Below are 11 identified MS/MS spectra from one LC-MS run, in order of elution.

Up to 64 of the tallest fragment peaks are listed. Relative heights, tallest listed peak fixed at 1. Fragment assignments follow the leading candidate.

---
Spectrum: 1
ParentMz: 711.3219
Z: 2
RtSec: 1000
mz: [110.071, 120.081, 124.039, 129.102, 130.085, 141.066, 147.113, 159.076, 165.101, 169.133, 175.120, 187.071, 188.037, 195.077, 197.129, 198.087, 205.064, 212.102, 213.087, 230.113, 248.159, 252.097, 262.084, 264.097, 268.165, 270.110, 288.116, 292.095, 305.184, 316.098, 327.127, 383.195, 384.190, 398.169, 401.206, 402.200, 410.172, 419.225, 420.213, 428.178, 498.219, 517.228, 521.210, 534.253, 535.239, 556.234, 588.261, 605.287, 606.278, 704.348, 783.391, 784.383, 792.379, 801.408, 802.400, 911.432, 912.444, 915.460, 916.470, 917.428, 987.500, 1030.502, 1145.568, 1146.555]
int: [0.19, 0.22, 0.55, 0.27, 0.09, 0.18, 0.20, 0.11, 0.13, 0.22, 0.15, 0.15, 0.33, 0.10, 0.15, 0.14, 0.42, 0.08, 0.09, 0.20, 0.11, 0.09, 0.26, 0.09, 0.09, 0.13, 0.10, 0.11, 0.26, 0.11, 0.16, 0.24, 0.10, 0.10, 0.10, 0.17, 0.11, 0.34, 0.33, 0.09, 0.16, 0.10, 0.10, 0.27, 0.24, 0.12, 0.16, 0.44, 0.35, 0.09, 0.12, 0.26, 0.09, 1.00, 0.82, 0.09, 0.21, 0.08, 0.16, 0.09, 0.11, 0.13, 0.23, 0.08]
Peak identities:
* 147.11 = y(1)
* 248.16 = y(2)
* 305.18 = y(3)
* 419.23 = y(4)
* 534.25 = y(5)
* 605.29 = y(6)
* 704.35 = y(7)
* 801.41 = y(8)
* 401.21 = y(8)^2+
* 1030.50 = y(10)
* 205.06 = b(2)
* 262.08 = b(3)
* 129.10 = y(1)-18
* 130.09 = y(1)-17
* 402.20 = y(4)-17
* 517.23 = y(5)-17
* 588.26 = y(6)-17
* 783.39 = y(8)-18
* 784.38 = y(8)-17
* 912.44 = y(9)-17
* 141.07 = b(2)-64
* 198.09 = b(3)-64
* 327.13 = b(4)-64
* 428.18 = b(5)-64
* 556.23 = b(6)-64
* 268.17 = internal PVA
* 270.11 = internal GET-18
* 288.12 = internal GET
Leading candidate: GM[Oxidation]GETQPVADNGTK with an M+1 precursor (secure, 99%)
Molecular formula: C56H93N17O24S; Calculated monoisotopic mass: 1419.6300 Da; Intensity explained: 48%; Bond coverage: 11 of 13

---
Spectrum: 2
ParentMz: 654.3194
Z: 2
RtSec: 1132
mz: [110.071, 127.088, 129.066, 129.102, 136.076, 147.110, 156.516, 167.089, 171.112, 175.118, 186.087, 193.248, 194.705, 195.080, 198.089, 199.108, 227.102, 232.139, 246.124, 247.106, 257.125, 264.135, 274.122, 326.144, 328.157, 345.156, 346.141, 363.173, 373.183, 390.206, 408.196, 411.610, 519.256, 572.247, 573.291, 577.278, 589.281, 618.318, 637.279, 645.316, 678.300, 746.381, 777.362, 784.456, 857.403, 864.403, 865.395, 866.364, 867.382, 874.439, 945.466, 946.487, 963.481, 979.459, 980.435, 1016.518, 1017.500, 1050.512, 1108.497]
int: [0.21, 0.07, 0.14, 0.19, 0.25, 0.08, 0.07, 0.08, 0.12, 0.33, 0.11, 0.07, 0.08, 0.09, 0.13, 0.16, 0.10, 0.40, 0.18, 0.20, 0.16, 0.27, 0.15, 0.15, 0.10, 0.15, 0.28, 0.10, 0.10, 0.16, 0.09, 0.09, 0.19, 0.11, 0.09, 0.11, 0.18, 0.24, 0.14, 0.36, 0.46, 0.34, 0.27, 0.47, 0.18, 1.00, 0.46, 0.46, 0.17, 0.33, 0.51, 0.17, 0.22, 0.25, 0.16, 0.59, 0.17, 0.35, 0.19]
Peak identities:
* 175.12 = y(1)
* 232.14 = y(2)
* 678.30 = y(6)
* 777.36 = y(7)
* 864.40 = y(8)
* 963.48 = y(9)
* 1050.51 = y(10)
* 129.07 = b(2)
* 257.13 = b(3)
* 945.47 = y(9)-18
* 326.14 = b(4)-18
Leading candidate: AGQSVSVTTEDGR with an M+1 precursor (secure, 99%)
Molecular formula: C51H87N17O23; Calculated monoisotopic mass: 1305.6161 Da; Intensity explained: 31%; Bond coverage: 8 of 12

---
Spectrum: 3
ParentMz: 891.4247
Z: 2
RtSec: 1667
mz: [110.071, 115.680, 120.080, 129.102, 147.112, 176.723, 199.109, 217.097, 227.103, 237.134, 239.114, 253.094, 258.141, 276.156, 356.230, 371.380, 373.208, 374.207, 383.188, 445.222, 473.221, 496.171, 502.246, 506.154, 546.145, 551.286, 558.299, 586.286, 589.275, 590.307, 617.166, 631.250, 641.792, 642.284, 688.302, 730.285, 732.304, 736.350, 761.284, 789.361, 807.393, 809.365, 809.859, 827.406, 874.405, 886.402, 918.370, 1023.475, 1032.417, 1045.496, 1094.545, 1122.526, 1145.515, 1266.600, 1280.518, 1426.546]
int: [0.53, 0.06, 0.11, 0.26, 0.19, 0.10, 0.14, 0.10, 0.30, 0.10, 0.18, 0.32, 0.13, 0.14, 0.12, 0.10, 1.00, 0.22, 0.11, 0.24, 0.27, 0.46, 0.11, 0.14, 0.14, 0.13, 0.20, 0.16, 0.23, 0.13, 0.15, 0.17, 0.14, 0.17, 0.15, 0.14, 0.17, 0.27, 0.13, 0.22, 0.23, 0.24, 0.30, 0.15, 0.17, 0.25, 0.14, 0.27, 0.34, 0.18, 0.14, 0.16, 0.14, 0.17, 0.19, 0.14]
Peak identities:
* 147.11 = y(1)
* 276.16 = y(2)
* 373.21 = y(3)
* 502.25 = y(4)
* 589.28 = y(5)
* 736.35 = y(6)
* 807.39 = y(7)
* 356.23 = b(3)
* 1045.50 = b(10)
* 129.10 = y(1)-18
* 258.14 = y(2)-18
* 809.37 = b(15)-17^2+
* 120.08 = Imm-F
Leading candidate: KVQC[Carbamidomethyl]C[Carbamidomethyl]GGALAFSEPEK with an M+1 precursor (secure, 99%)
Molecular formula: C75H121N21O25S2; Calculated monoisotopic mass: 1779.8284 Da; Intensity explained: 28%; Bond coverage: 8 of 15

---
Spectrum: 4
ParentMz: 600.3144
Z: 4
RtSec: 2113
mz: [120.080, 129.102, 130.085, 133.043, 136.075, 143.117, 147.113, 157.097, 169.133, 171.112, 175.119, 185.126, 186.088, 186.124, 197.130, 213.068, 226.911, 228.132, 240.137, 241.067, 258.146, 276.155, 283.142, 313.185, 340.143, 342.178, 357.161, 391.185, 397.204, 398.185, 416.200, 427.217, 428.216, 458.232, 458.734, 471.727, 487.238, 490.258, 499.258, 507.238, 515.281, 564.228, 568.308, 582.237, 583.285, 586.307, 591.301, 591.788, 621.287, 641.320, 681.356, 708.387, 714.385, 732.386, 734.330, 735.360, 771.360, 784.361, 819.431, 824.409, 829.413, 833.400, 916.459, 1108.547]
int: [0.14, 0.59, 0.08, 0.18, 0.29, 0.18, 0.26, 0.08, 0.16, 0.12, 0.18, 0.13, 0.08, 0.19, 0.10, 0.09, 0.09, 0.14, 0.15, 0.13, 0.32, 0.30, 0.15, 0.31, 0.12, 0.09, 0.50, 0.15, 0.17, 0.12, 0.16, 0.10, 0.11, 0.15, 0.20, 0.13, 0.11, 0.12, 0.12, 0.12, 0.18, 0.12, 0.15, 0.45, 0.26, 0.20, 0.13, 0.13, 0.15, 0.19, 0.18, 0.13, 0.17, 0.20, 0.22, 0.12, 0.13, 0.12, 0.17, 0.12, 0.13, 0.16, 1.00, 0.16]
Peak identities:
* 147.11 = y(1)
* 276.16 = y(2)
* 391.19 = y(3)
* 490.26 = y(4)
* 732.39 = y(6)
* 916.46 = y(8)
* 458.73 = y(8)^2+
* 357.16 = b(3)
* 129.10 = y(1)-18
* 130.09 = y(1)-17
* 258.15 = y(2)-18
* 133.04 = a(1)
* 313.19 = internal KPS
* 427.22 = internal PSLE
* 641.32 = internal PSLEVD
Leading candidate: C[Carbamidomethyl]PVAAIRPAM[Oxidation]VNGKPSLEVDEK with an M+1 precursor (probable, 85%)
Molecular formula: C102H173N29O33S2; Calculated monoisotopic mass: 2396.2192 Da; Intensity explained: 38%; Bond coverage: 7 of 21

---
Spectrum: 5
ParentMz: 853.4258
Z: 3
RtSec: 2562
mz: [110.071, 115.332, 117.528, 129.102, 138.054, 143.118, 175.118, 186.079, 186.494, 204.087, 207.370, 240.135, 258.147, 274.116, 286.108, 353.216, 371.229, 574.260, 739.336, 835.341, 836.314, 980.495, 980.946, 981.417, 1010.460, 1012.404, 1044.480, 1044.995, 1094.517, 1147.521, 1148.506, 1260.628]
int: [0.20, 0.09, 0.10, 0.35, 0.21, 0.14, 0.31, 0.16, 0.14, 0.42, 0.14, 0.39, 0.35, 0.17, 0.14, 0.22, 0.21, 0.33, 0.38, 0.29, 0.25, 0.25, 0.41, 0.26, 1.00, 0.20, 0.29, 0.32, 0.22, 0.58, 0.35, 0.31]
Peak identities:
* 175.12 = y(1)
* 739.34 = y(6)
* 1010.46 = y(9)
* 1147.52 = y(10)
* 574.26 = y(10)^2+
* 1044.48 = y(19)^2+
* 258.15 = b(3)
* 371.23 = b(4)
* 240.14 = b(3)-18
* 353.22 = b(4)-18
* 1045.00 = b(21)-17^2+
* 143.12 = a(2)
* 110.07 = Imm-H
Leading candidate: VASIVKGEDDSPVLHGVDTEGYNR with an M+1 precursor (probable, 90%)
Molecular formula: C109H173N31O40; Calculated monoisotopic mass: 2556.2456 Da; Intensity explained: 51%; Bond coverage: 7 of 23

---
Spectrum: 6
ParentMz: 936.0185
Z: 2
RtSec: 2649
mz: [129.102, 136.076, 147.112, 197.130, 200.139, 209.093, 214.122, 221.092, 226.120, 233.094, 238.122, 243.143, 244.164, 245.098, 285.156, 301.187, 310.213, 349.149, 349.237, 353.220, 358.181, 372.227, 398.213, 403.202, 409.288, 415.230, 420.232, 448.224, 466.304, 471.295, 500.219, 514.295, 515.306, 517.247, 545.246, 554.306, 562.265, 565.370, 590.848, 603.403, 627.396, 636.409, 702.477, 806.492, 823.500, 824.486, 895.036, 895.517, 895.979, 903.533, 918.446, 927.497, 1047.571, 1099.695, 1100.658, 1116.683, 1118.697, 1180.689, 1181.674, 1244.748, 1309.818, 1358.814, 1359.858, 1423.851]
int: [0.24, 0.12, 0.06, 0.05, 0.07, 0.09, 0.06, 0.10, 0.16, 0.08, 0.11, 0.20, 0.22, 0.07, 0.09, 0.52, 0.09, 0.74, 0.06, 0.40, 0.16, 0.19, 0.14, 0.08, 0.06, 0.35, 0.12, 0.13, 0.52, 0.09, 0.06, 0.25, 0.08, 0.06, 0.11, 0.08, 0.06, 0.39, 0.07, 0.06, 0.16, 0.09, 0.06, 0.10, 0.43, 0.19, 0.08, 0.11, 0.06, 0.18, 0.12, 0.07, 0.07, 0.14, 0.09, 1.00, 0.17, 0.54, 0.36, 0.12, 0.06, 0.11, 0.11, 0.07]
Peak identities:
* 147.11 = y(1)
* 244.16 = y(2)
* 301.19 = y(3)
* 415.23 = y(4)
* 514.30 = y(5)
* 823.50 = y(8)
* 1180.69 = y(11)
* 590.85 = y(11)^2+
* 221.09 = b(2)
* 349.15 = b(3)
* 448.22 = b(4)
* 562.27 = b(5)
* 129.10 = y(1)-18
* 806.49 = y(8)-17
* 1116.68 = y(11)-64
* 1358.81 = y(13)-64
* 545.25 = b(5)-17
* 285.16 = internal GQV
* 310.21 = internal LPV
* 358.18 = internal PM[Oxidation]L
* 136.08 = Imm-Y
Leading candidate: YGQVNKPM[Oxidation]LPVIVNGPK with an M+1 precursor (secure, 99%)
Molecular formula: C85H140N22O23S; Calculated monoisotopic mass: 1869.0182 Da; Intensity explained: 49%; Bond coverage: 11 of 16

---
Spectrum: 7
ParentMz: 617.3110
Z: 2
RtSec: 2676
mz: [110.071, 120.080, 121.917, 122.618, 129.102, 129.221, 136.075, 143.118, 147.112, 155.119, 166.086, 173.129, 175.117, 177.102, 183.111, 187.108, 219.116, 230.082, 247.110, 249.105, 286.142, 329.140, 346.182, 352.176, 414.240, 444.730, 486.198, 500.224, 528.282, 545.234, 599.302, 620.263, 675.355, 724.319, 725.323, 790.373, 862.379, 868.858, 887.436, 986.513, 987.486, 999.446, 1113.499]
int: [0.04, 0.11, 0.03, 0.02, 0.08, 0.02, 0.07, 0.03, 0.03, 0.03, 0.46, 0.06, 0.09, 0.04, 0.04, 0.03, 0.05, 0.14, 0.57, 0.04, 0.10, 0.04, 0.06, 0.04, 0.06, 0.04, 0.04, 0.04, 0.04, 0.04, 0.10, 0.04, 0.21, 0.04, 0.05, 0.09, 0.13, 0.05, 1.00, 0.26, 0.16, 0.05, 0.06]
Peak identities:
* 175.12 = y(1)
* 414.24 = y(4)
* 528.28 = y(5)
* 675.36 = y(6)
* 790.37 = y(7)
* 887.44 = y(8)
* 986.51 = y(9)
* 247.11 = b(2)
* 346.18 = b(3)
* 183.11 = b(2)-64
* 219.12 = a(2)
* 545.23 = internal PDFNA
* 120.08 = Imm-F
Leading candidate: VM[Oxidation]VPDFNAPAR with an M+1 precursor (secure, 99%)
Molecular formula: C54H85N15O16S; Calculated monoisotopic mass: 1231.6019 Da; Intensity explained: 55%; Bond coverage: 7 of 10

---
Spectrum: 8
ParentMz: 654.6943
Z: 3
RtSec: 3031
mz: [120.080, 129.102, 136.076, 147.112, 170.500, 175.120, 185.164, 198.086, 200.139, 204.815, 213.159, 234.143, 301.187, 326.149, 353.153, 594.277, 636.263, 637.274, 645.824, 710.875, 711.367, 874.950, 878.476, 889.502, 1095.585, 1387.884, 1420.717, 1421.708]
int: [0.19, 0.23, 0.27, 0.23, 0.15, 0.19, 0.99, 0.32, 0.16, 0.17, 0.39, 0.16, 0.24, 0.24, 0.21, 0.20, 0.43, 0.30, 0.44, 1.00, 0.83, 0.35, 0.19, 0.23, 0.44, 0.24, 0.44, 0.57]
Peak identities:
* 147.11 = y(1)
* 234.14 = y(2)
* 1095.59 = y(9)
* 1420.72 = y(12)
* 710.88 = y(12)^2+
* 874.95 = y(16)^2+
* 213.16 = b(2)
* 129.10 = y(1)-18
* 185.16 = a(2)
Leading candidate: LVASGIPNNPPRWPEVSK with an M+1 precursor (probable, 90%)
Molecular formula: C89H141N25O25; Calculated monoisotopic mass: 1960.0530 Da; Intensity explained: 43%; Bond coverage: 5 of 17

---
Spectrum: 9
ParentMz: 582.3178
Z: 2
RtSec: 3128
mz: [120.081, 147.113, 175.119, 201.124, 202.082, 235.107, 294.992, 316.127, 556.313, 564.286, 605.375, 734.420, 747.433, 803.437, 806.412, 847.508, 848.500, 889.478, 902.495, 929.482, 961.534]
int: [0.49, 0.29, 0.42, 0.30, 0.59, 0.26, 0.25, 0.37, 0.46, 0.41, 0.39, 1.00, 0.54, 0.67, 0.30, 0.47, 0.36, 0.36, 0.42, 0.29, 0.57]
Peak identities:
* 175.12 = y(1)
* 605.38 = y(5)
* 734.42 = y(6)
* 847.51 = y(7)
* 961.53 = y(8)
* 202.08 = b(2)
* 316.13 = b(3)
* 120.08 = Imm-F
Leading candidate: SNNIEFLVAR with an M+1 precursor (secure, 99%)
Molecular formula: C51H83N15O16; Calculated monoisotopic mass: 1161.6142 Da; Intensity explained: 47%; Bond coverage: 5 of 9

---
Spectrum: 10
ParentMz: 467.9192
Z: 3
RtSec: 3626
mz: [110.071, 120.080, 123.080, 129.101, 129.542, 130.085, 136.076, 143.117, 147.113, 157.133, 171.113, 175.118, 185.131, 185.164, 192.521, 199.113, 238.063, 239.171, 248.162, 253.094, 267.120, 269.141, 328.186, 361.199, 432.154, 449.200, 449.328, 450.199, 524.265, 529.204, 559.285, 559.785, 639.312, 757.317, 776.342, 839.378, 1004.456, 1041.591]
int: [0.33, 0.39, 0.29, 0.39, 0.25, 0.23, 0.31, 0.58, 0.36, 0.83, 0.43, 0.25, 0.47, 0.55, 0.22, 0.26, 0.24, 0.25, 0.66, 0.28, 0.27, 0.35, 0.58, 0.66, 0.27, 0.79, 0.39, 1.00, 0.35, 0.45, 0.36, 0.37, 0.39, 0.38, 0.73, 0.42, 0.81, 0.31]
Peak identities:
* 147.11 = y(1)
* 248.16 = y(2)
* 524.27 = y(4)
* 776.34 = y(6)
* 1004.46 = y(8)
* 559.29 = y(9)^2+
* 185.13 = b(2)
* 129.10 = y(1)-18
* 130.09 = y(1)-17
* 157.13 = a(2)
* 328.19 = internal VID
* 529.20 = internal HDFE
* 110.07 = Imm-H
* 120.08 = Imm-F
* 559.79 = y(9)^2+ isotope
Leading candidate: IAVIDLHDFETK with an M+1 precursor (secure, 99%)
Molecular formula: C64H101N15O20; Calculated monoisotopic mass: 1399.7347 Da; Intensity explained: 44%; Bond coverage: 7 of 11

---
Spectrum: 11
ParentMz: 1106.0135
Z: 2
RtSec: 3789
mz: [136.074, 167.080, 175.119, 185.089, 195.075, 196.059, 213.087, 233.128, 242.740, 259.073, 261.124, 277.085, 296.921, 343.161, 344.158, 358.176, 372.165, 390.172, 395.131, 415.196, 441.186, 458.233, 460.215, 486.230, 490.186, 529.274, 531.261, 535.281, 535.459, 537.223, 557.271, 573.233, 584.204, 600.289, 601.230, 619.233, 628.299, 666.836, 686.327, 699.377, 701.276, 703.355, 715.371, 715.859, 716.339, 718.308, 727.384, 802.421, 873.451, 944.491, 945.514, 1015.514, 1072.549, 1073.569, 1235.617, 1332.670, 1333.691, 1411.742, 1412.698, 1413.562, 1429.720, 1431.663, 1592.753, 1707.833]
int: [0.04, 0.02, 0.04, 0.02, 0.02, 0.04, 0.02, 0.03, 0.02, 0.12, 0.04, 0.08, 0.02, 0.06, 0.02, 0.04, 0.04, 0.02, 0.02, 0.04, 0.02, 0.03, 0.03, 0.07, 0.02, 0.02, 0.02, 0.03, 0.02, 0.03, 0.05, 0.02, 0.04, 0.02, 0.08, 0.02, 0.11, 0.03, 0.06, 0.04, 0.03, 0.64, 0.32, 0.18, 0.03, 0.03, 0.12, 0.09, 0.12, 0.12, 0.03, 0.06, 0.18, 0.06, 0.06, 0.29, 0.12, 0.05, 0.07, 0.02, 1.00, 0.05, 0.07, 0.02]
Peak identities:
* 175.12 = y(1)
* 1072.55 = y(11)
* 1235.62 = y(12)
* 1332.67 = y(13)
* 666.84 = y(13)^2+
* 1429.72 = y(14)
* 715.37 = y(14)^2+
* 1707.83 = y(16)
* 277.09 = b(2)
* 390.17 = b(3)
* 619.23 = b(5)
* 531.26 = y(5)-18
* 727.38 = y(7)-18
* 1412.70 = y(14)-17
* 213.09 = b(2)-64
* 259.07 = b(2)-18
* 372.17 = b(3)-18
* 601.23 = b(5)-18
* 261.12 = internal M[Oxidation]L
* 343.16 = internal LND
* 358.18 = internal YPP
* 415.20 = internal PPYG
* 136.07 = Imm-Y
Leading candidate: EM[Oxidation]LNDYPPYGQAAVPASCLR (probable, 90%)
Molecular formula: C96H147N25O31S2; Calculated monoisotopic mass: 2210.0136 Da; Intensity explained: 52%; Bond coverage: 9 of 19

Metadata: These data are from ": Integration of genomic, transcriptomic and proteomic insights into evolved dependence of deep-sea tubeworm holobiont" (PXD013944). Metaproteomic profiling of the symbiont-bearing trophosome of a methane-seep tubeworm, integrated with symbiont genome and holobiont transcriptome data, to study host-symbiont interdependence. Trophosome tissue from three individuals served as replicates; there are no experimental treatment groups. Trophosome proteins extracted, separated by SDS-PAGE, in-gel trypsin digested; LC-MS/MS on LTQ Orbitrap; Mascot search against host and symbiont databases, emPAI quantitation. Experimental condition: organism: Paraescarpia echinospica with endosymbiont; material: trophosome; setting: deep-sea cold seep. Digestion protease: trypsin. For these measurements the instrument was LTQ Orbitrap.